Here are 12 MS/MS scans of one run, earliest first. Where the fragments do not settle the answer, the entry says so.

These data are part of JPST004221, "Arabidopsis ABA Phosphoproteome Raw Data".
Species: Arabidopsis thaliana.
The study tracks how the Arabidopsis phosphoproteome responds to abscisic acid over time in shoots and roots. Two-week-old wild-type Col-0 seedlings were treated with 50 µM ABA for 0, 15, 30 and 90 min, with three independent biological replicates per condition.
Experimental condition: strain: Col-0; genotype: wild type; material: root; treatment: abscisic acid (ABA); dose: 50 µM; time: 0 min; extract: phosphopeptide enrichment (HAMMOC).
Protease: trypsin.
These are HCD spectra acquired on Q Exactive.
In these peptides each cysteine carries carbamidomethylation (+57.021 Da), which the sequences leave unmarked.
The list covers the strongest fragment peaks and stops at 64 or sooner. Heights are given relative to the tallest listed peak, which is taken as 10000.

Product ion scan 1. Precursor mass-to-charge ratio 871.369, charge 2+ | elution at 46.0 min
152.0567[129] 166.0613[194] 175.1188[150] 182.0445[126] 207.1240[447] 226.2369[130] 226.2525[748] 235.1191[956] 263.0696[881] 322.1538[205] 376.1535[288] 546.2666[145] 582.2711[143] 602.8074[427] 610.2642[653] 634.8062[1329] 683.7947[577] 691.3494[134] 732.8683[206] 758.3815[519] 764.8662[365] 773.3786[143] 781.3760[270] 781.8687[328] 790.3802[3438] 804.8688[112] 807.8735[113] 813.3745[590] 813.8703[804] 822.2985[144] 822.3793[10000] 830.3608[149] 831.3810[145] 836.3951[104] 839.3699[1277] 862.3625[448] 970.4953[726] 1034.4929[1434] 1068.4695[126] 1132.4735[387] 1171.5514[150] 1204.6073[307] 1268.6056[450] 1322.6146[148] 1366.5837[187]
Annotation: 175.1188 (y1) | 322.1538 (y2) | 1132.4735 (y10) | 1366.5837 (y12) | 683.7947 (y12^2) | 263.0696 (b2) | 376.1535 (b3) | 610.2642 (b5) | 836.3951 (y8-H3PO4) | 1034.4929 (y10-H3PO4) | 1068.4695 (y10-CH4SO) | 1171.5514 (y11-H3PO4) | 1268.6056 (y12-H3PO4) | 634.8062 (y12-H3PO4^2) | 691.3494 (y13-H3PO4^2) | 764.8662 (y14-H3PO4^2) | 546.2666 (b5-CH4SO) | 1322.6146 (b13-H3PO4) | 582.2711 (a5) | 822.3793 (p-H3PO4^2) | 839.3699 (p-CH4SO^2) | 862.3625 (p-H2O^2) | 207.1240 (internal PH-CO) | 235.1191 (internal PH)
Candidate peptides:
1. DM(ox)IPHPTSGSTLS(ph)M(ox)R: 30%
2. DM(ox)IPHPTS(ph)GSTLSM(ox)R: 25%
3. DM(ox)IPHPTSGS(ph)TLSM(ox)R: 25%
4. DM(ox)IPHPTSGST(ph)LSM(ox)R: 10%

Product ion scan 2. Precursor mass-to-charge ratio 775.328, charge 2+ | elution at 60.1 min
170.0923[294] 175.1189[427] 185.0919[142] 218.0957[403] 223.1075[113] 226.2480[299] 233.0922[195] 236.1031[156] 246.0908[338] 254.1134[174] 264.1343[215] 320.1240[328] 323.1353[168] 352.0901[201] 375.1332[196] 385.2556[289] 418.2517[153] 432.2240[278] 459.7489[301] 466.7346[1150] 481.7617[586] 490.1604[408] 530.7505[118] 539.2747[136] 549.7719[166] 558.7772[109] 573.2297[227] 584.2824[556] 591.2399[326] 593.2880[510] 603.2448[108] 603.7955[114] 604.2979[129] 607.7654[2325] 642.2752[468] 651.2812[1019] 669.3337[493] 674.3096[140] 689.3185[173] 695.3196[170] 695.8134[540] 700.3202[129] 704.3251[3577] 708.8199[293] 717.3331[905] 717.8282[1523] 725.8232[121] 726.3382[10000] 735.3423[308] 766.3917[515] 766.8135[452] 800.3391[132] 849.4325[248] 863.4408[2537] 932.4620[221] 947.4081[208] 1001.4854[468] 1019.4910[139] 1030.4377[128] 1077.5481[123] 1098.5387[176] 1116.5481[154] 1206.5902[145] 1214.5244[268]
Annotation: 175.1189 (y1) | 418.2517 (y3) | 800.3391 (y6) | 947.4081 (y7) | 530.7505 (y8^2) | 246.0908 (b2) | 375.1332 (b3) | 490.1604 (b4) | 603.2448 (b5) | 849.4325 (y7-H3PO4) | 481.7617 (y8-H3PO4^2) | 1077.5481 (y9-H3PO4) | 539.2747 (y9-H3PO4^2) | 1206.5902 (y10-H3PO4) | 603.7955 (y10-H3PO4^2) | 218.0957 (a2) | 726.3382 (p-H3PO4^2) | 766.8135 (p-NH3^2) | 604.2979 (y10-H3PO4^2 iso1)
Candidate peptides:
1. NMEDIFNTS(ph)SRR: 65%
2. NMEDIFNT(ph)SSRR: 20%
3. NMEDIFNTSS(ph)RR: 10%

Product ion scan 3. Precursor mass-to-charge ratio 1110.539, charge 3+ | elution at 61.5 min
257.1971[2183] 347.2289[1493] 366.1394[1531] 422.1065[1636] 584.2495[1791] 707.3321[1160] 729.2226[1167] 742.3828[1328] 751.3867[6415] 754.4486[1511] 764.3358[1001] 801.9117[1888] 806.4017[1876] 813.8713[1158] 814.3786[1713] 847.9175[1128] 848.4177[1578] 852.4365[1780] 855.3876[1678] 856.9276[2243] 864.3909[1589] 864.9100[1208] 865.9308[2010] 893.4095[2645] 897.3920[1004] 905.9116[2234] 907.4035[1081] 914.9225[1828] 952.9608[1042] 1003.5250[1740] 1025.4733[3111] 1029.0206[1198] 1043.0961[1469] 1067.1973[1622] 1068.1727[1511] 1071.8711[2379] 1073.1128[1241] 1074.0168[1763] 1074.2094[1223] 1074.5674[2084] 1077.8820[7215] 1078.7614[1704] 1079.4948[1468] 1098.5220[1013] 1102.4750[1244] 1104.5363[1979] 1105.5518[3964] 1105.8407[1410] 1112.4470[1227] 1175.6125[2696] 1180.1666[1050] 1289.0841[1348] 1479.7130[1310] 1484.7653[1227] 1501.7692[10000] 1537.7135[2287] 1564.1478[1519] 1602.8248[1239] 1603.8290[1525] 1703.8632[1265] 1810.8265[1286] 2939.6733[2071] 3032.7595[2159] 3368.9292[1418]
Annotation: 347.2289 (y3) | 1003.5250 (y9) | 1074.5674 (y10) | 1175.6125 (y11) | 1501.7692 (y14) | 751.3867 (y14^2) | 1602.8248 (y15) | 801.9117 (y15^2) | 1703.8632 (y16) | 852.4365 (y16^2) | 257.1971 (b2) | 754.4486 (b7) | 764.3358 (b15^2) | 813.8713 (b16^2) | 864.3909 (b17^2) | 914.9225 (b18^2) | 742.3828 (y14-H2O^2) | 855.3876 (b17-H2O^2) | 1810.8265 (b18-H2O) | 865.9308 (b18-H3PO4^2) | 905.9116 (b18-H2O^2) | 1029.0206 (b21-H3PO4^2) | 1077.8820 (p-H3PO4^3) | 1104.5363 (p-H2O^3) | 814.3786 (b16^2 iso1) | 1603.8290 (y15 iso1)
Candidate peptides:
1. KKPEASLS(ph)SSSSSGNVTTPTQTASTSHLMTVK: 15%
2. KKPEASLSSS(ph)SSSGNVTTPTQTASTSHLMTVK: 15%
3. KKPEASLSS(ph)SSSSGNVTTPTQTASTSHLMTVK: 15%
4. KKPEASLSSSS(ph)SSGNVTTPTQTASTSHLMTVK: 15%

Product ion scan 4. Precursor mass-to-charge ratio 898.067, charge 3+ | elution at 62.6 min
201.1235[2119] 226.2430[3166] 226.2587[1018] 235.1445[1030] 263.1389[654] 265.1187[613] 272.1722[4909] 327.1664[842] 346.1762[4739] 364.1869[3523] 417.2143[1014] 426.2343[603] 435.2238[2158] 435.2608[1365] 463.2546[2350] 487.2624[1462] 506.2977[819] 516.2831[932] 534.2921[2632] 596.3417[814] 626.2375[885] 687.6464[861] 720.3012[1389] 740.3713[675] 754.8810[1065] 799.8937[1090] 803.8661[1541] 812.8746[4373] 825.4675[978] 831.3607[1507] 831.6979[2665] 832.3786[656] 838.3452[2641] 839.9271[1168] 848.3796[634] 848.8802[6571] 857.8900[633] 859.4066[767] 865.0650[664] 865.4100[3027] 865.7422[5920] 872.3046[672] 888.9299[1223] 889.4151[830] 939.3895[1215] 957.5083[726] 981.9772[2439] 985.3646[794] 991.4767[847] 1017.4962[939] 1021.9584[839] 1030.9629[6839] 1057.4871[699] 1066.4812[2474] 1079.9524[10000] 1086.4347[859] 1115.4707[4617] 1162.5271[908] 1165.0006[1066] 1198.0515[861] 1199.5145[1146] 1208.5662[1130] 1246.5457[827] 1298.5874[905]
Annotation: 272.1722 (y2) | 985.3646 (y9) | 626.2375 (y11^2) | 1079.9524 (y19^2) | 1115.4707 (y20^2) | 1165.0006 (y21^2) | 1246.5457 (y22^2) | 831.3607 (y22^3) | 201.1235 (b2) | 364.1869 (b3) | 463.2546 (b4) | 534.2921 (b5) | 1030.9629 (y19-H3PO4^2) | 1066.4812 (y20-H3PO4^2) | 346.1762 (b3-H2O) | 516.2831 (b5-H2O) | 435.2608 (a4) | 506.2977 (a5) | 865.4100 (p-H3PO4^3) | 235.1445 (internal YV-CO) | 263.1389 (internal YV) | 265.1187 (internal TY) | 435.2238 (internal TYVA) | 831.6979 (y22^3 iso1) | 865.7422 (p-H3PO4^3 iso1)
Candidate peptides:
1. VTYVAPPRPPS(ph)PVHEGSEEGSS(ph)PR: 75%
2. VTYVAPPRPPS(ph)PVHEGSEEGS(ph)SPR: 5%

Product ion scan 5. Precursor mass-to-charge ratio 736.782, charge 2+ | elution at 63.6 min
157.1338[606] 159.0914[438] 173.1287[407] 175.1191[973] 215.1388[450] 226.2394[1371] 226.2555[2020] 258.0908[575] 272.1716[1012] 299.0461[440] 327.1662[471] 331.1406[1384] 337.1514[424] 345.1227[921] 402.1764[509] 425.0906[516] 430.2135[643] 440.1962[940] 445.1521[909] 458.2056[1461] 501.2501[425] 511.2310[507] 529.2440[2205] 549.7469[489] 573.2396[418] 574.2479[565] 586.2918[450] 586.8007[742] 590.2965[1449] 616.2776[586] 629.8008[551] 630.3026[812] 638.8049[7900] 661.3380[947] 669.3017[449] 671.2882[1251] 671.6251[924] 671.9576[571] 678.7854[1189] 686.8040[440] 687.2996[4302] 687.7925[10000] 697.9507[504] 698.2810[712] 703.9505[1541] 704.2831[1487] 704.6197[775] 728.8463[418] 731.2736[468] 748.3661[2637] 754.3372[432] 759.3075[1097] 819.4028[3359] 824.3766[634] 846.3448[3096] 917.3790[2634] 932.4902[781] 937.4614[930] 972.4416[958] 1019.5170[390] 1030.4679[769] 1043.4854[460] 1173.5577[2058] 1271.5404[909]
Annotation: 445.1521 (y3) | 759.3075 (y7) | 846.3448 (y8) | 917.3790 (y9) | 1030.4679 (y10) | 299.0461 (b2) | 590.2965 (y6-H3PO4) | 661.3380 (y7-H3PO4) | 748.3661 (y8-H3PO4) | 819.4028 (y9-H3PO4) | 932.4902 (y10-H3PO4) | 1019.5170 (y11-H3PO4) | 258.0908 (b3-H3PO4) | 345.1227 (b4-H3PO4) | 425.0906 (b4-H2O) | 458.2056 (b5-H3PO4) | 529.2440 (b6-H3PO4) | 616.2776 (b7-H3PO4) | 687.7925 (p-H3PO4^2)
Candidate peptides:
1. MS(ph)GSLASAGSVS(ph)MK: 90%
2. MS(ph)GSLASAGS(ph)VSMK: 5%
Residues the ladder does not order: M1-S2, G3-S4, A8-V11, S12-K14

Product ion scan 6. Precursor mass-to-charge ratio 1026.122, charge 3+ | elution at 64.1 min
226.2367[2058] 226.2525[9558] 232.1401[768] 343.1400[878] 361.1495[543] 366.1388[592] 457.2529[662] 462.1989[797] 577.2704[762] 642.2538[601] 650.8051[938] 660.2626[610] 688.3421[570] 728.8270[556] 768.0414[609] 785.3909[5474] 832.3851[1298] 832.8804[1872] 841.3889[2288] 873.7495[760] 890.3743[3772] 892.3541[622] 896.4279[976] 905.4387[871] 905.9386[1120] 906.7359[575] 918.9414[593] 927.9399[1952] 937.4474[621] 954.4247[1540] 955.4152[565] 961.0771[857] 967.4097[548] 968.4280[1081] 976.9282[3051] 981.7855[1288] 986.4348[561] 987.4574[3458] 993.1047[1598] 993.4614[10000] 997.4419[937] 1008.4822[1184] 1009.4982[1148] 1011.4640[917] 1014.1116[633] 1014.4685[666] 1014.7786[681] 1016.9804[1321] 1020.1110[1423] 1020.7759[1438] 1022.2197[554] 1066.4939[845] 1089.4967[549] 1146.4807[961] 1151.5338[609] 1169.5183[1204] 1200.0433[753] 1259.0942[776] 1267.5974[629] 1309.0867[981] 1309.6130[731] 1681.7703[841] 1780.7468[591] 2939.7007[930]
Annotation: 457.2529 (y4) | 688.3421 (y7) | 785.3909 (y8) | 1066.4939 (y11) | 577.2704 (y12^2) | 650.8051 (y13^2) | 890.3743 (y17^2) | 954.4247 (y18^2) | 1200.0433 (y22^2) | 361.1495 (b3) | 462.1989 (b4) | 1169.5183 (b10) | 1146.4807 (b20^2) | 728.8270 (y15-H3PO4^2) | 1681.7703 (y17-H3PO4) | 841.3889 (y17-H3PO4^2) | 1259.0942 (y24-H3PO4^2) | 1309.6130 (y25-H3PO4^2) | 343.1400 (b3-H2O) | 660.2626 (b6-H2O) | 993.4614 (p-H3PO4^3) | 1020.1110 (p-H2O^3)
Candidate peptides:
1. SSWTSESYQLKPQSS(ph)FSGSHPSGSPNAR: 50%
2. SSWTSESYQLKPQS(ph)SFSGSHPSGSPNAR: 40%

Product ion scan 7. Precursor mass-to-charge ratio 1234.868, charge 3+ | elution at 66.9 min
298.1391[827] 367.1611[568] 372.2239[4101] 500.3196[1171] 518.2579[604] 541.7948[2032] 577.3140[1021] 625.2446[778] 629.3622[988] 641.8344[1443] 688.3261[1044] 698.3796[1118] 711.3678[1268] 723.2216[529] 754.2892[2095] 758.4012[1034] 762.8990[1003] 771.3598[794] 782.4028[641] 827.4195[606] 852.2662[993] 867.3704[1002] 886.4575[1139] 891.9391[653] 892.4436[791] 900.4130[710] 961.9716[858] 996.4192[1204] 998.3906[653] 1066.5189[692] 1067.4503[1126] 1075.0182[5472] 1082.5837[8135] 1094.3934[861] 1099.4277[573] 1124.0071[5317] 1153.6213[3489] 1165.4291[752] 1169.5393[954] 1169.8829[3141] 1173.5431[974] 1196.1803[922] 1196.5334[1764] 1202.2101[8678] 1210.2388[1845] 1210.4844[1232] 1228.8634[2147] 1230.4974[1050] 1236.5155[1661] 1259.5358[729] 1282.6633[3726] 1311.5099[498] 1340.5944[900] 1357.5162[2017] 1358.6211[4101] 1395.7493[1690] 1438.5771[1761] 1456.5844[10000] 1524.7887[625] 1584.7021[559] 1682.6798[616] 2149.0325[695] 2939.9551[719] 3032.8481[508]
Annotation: 372.2239 (y3) | 500.3196 (y4) | 629.3622 (y5) | 758.4012 (y6) | 886.4575 (y7) | 1082.5837 (y9) | 541.7948 (y9^2) | 1153.6213 (y10) | 577.3140 (y10^2) | 1282.6633 (y11) | 641.8344 (y11^2) | 1395.7493 (y12) | 698.3796 (y12^2) | 1524.7887 (y13) | 762.8990 (y13^2) | 827.4195 (y14^2) | 891.9391 (y15^2) | 1124.0071 (y19^2) | 1173.5431 (y20^2) | 688.3261 (b7) | 998.3906 (b9) | 1099.4277 (b10) | 1357.5162 (b12) | 1456.5844 (b13) | 1682.6798 (b15) | 961.9716 (y17-H3PO4^2) | 2149.0325 (y19-H3PO4) | 1075.0182 (y19-H3PO4^2) | 771.3598 (b8-H3PO4) | 900.4130 (b9-H3PO4) | 1259.5358 (b12-H3PO4) | 1438.5771 (b13-H2O) | 1584.7021 (b15-H3PO4) | 1202.2101 (p-H3PO4^3) | 1228.8634 (p-H2O^3) | 298.1391 (internal PEA) | 711.3678 (internal PVQEEK) | 723.2216 (internal PEAS(ph)EE) | 892.4436 (y15^2 iso1)
Candidate peptides:
1. KTGGNTET(ph)ETEEVPEAS(ph)EEEIEAPVQEEKPQK: 70%
2. KTGGNTETET(ph)EEVPEAS(ph)EEEIEAPVQEEKPQK: 10%
3. KT(ph)GGNTETETEEVPEAS(ph)EEEIEAPVQEEKPQK: 10%
4. KTGGNT(ph)ETETEEVPEAS(ph)EEEIEAPVQEEKPQK: 5%

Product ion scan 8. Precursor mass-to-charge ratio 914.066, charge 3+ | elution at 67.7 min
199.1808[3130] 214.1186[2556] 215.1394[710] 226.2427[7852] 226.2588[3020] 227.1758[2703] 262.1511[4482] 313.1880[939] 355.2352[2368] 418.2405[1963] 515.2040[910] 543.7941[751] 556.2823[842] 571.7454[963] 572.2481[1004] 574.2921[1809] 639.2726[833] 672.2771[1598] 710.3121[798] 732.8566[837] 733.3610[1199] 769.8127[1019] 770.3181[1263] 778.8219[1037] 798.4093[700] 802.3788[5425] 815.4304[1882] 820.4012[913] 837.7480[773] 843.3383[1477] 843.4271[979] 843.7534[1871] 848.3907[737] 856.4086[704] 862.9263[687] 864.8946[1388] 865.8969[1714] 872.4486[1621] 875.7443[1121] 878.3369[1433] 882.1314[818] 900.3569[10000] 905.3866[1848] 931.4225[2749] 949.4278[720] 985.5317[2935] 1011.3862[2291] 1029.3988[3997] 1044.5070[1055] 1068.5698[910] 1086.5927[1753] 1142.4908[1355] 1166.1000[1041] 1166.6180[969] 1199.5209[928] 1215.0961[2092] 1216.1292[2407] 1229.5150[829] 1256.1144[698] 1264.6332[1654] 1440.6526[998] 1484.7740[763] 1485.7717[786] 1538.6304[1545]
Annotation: 262.1511 (y2) | 418.2405 (y4) | 672.2771 (y6) | 843.3383 (y8) | 900.3569 (y9) | 1029.3988 (y10) | 515.2040 (y10^2) | 1142.4908 (y11) | 571.7454 (y11^2) | 1229.5150 (y12) | 878.3369 (y18^2) | 227.1758 (b2) | 355.2352 (b3) | 815.4304 (b8) | 872.4486 (b9) | 985.5317 (b10) | 1086.5927 (b11) | 574.2921 (y6-H3PO4) | 802.3788 (y9-H3PO4) | 931.4225 (y10-H3PO4) | 1011.3862 (y10-H2O) | 1044.5070 (y11-H3PO4) | 778.8219 (y17-H3PO4^2) | 798.4093 (b8-NH3) | 1068.5698 (b11-H2O) | 199.1808 (a2) | 215.1394 (internal LT) | 572.2481 (y11^2 iso1)
Candidate peptides:
1. ILQSSSAQGLTSS(ph)GGGSLEGGNSS(ph)GVSR: 35%
2. ILQSSSAQGLTSS(ph)GGGSLEGGNS(ph)SGVSR: 25%
3. ILQSSSAQGLTS(ph)SGGGSLEGGNSS(ph)GVSR: 20%
4. ILQSSSAQGLTS(ph)SGGGSLEGGNS(ph)SGVSR: 15%

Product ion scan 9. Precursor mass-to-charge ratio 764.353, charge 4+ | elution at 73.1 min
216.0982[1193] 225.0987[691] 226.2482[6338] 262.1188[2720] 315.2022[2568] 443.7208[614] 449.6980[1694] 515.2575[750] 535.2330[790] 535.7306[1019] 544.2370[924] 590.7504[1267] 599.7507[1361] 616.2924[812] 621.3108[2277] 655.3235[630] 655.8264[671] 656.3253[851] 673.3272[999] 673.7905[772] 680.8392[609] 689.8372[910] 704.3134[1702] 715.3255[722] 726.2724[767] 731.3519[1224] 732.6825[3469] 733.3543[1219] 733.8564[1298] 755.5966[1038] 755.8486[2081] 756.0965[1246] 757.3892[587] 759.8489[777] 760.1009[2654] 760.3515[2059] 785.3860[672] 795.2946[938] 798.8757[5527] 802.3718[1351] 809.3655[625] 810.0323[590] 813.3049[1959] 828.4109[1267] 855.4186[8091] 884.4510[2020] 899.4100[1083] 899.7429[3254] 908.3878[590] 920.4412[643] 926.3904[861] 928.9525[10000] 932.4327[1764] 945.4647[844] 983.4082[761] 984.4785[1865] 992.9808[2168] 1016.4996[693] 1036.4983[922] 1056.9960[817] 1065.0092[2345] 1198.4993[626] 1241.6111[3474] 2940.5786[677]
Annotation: 315.2022 (y3) | 757.3892 (y7) | 945.4647 (y9) | 1016.4996 (y10) | 1241.6111 (y12) | 621.3108 (y12^2) | 689.8372 (y13^2) | 733.3543 (y14^2) | 798.8757 (y15^2) | 855.4186 (y16^2) | 928.9525 (y17^2) | 992.9808 (y18^2) | 1036.4983 (y19^2) | 1065.0092 (y20^2) | 726.2724 (b6) | 813.3049 (b7) | 926.3904 (b8) | 983.4082 (b9) | 535.7306 (b10^2) | 1198.4993 (b11) | 599.7507 (b11^2) | 920.4412 (y17-NH3^2) | 984.4785 (y18-NH3^2) | 715.3255 (b7-H3PO4) | 795.2946 (b7-H2O) | 828.4109 (b8-H3PO4) | 590.7504 (b11-H2O^2) | 680.8392 (b13-H3PO4^2) | 759.8489 (p-H2O^4) | 760.1009 (p-NH3^4) | 216.0982 (internal SQ) | 225.0987 (internal SH) | 733.8564 (y14^2 iso1) | 760.3515 (p-NH3^4 iso1)
Candidate peptides:
1. LSKS(ph)DDSLGSQFLMSHPQASTGQQEPAK: 55%
2. LS(ph)KSDDSLGSQFLMSHPQASTGQQEPAK: 45%

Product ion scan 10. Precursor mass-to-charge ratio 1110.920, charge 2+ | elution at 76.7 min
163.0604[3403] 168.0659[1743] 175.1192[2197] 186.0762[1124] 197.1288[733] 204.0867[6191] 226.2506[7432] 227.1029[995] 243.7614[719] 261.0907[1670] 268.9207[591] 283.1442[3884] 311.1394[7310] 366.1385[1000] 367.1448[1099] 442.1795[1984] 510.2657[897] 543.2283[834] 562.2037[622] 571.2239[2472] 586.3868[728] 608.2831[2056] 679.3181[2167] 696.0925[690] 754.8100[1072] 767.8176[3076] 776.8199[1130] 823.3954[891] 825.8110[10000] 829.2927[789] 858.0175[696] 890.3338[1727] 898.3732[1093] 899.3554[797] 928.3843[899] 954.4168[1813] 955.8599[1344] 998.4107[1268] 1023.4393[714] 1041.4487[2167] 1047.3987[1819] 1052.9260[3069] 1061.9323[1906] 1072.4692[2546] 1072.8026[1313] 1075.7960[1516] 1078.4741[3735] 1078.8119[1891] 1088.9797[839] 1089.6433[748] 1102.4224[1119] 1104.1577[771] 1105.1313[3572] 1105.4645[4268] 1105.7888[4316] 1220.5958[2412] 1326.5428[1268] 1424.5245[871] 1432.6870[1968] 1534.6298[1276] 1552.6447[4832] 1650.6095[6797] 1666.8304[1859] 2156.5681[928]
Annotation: 175.1192 (y1) | 608.2831 (y6) | 679.3181 (y7) | 954.4168 (y10) | 1041.4487 (y11) | 1424.5245 (y14) | 1650.6095 (y16) | 825.8110 (y16^2) | 890.3338 (y17^2) | 955.8599 (y18^2) | 311.1394 (b2) | 442.1795 (b3) | 571.2239 (b4) | 898.3732 (b7) | 1023.4393 (y11-H2O) | 1326.5428 (y14-H3PO4) | 1552.6447 (y16-H3PO4) | 776.8199 (y16-H3PO4^2) | 283.1442 (a2) | 543.2283 (a4) | 1061.9323 (p-H3PO4^2) | 227.1029 (internal EP) | 261.0907 (internal ME)
Candidate peptides:
1. FYMEPETS(ph)DSGSMASGSMAR: 80%
2. FYMEPETSDS(ph)GSMASGSMAR: 10%
3. FYMEPET(ph)SDSGSMASGSMAR: 10%

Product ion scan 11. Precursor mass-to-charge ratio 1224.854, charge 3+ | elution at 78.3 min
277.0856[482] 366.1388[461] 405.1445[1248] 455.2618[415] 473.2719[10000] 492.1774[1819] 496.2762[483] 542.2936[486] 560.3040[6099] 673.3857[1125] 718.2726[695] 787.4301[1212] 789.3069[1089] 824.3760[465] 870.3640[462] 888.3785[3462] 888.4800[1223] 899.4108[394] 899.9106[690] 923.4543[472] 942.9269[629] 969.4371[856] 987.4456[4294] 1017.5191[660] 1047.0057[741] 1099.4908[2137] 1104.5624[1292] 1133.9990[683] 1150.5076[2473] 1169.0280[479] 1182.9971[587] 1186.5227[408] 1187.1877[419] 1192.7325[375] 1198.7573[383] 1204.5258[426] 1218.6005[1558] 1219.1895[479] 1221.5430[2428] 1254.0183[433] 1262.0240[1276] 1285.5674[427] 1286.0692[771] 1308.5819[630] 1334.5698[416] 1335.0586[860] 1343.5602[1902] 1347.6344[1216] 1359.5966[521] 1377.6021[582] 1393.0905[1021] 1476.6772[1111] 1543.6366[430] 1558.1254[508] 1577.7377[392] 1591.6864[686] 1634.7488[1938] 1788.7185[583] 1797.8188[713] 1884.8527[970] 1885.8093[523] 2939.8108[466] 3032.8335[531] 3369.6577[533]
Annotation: 473.2719 (y4) | 560.3040 (y5) | 673.3857 (y6) | 787.4301 (y7) | 888.4800 (y8) | 1017.5191 (y9) | 1104.5624 (y10) | 1218.6005 (y11) | 1347.6344 (y12) | 1476.6772 (y13) | 1577.7377 (y14) | 1634.7488 (y15) | 1797.8188 (y16) | 899.4108 (y16^2) | 1884.8527 (y17) | 942.9269 (y17^2) | 1099.4908 (y20^2) | 1182.9971 (y21^2) | 1262.0240 (y23^2) | 1343.5602 (y24^2) | 1393.0905 (y25^2) | 277.0856 (b2) | 405.1445 (b3) | 492.1774 (b4) | 718.2726 (b6) | 789.3069 (b7) | 888.3785 (b8) | 987.4456 (b9) | 1150.5076 (b10) | 1221.5430 (b11) | 1308.5819 (b12) | 1788.7185 (b16) | 455.2618 (y4-H2O) | 542.2936 (y5-H2O) | 1133.9990 (y21-H3PO4^2) | 1335.0586 (y24-NH3^2) | 824.3760 (b8-CH4SO) | 870.3640 (b8-H2O) | 969.4371 (b9-H2O) | 1204.5258 (b11-NH3) | 1377.6021 (b13-H3PO4) | 1219.1895 (p-NH3^3) | 496.2762 (internal PEAVV) | 899.9106 (y16^2 iso1)
Candidate peptides:
1. M(ox)EQSPEAVVYASS(ph)PSESYGTEENSETNLSPQTK: 98%
Residues the ladder does not order: M1-E2, P5-E6, P14-E16, P30-K33

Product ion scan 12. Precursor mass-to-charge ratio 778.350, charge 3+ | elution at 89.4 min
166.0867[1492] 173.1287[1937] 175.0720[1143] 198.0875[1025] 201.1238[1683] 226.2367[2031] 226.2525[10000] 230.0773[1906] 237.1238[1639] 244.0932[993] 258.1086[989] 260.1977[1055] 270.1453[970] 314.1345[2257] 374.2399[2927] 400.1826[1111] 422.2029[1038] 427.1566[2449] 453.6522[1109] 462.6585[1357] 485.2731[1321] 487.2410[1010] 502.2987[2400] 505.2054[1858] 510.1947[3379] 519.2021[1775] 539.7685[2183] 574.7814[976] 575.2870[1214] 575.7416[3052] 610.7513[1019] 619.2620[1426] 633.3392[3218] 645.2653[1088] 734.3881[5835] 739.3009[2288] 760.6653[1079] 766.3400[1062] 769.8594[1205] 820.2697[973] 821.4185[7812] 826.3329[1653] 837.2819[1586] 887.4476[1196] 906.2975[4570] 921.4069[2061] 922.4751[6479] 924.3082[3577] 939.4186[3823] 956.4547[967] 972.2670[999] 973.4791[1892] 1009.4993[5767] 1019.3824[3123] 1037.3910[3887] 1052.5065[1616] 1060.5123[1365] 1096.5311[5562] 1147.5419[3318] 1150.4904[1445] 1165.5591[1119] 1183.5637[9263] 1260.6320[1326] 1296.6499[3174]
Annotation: 260.1977 (y2) | 374.2399 (y3) | 502.2987 (y4) | 633.3392 (y5) | 734.3881 (y6) | 821.4185 (y7) | 922.4751 (y8) | 1009.4993 (y9) | 1096.5311 (y10) | 1183.5637 (y11) | 1296.6499 (y12) | 230.0773 (b2) | 837.2819 (b7) | 924.3082 (b8) | 1037.3910 (b9) | 485.2731 (y4-NH3) | 539.7685 (y10-H2O^2) | 1165.5591 (y11-H2O) | 1060.5123 (y20-H3PO4^2) | 427.1566 (b4-H3PO4) | 739.3009 (b7-H3PO4) | 826.3329 (b8-H3PO4) | 906.2975 (b8-H2O) | 939.4186 (b9-H3PO4) | 1019.3824 (b9-H2O) | 1052.5065 (b10-H3PO4) | 173.1287 (internal SI-CO) | 175.0720 (internal SS) | 201.1238 (internal SI) | 400.1826 (internal PSQS)
Candidate peptides:
1. DNNT(ph)PSQSIISSSTSTMQNLK: 90%
2. DNNTPS(ph)QSIISSSTSTMQNLK: 10%
Residues the ladder does not order: D1-N2, N3-Q7, L20-K21